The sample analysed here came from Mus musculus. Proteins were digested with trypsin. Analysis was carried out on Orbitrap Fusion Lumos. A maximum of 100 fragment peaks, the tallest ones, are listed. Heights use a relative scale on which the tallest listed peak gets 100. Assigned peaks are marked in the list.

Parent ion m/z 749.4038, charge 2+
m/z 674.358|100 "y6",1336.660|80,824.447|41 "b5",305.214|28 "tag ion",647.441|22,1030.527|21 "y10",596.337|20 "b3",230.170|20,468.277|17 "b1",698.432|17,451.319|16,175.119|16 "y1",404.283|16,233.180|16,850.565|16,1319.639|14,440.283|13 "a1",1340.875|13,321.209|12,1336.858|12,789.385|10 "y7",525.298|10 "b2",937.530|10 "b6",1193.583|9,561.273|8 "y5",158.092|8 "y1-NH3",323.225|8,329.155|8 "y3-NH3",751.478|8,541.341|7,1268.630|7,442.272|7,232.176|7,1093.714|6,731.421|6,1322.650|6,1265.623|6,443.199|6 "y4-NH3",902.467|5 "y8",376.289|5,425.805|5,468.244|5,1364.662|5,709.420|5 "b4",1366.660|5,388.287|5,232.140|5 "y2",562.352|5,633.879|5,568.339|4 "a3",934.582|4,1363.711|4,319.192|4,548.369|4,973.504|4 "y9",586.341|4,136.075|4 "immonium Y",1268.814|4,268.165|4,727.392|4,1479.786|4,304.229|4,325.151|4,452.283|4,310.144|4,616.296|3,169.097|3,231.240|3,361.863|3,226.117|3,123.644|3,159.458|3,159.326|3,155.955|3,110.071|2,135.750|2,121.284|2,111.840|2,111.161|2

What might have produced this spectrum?
[TMTpro]-YGALDLTNNGR
Match confidence: confident

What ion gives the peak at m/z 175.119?
At m/z 175.119: y1, corresponding to the last residue (R), charge 1+.

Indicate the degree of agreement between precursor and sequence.
m/z (calc) = 749.4027; error = +1.5 ppm.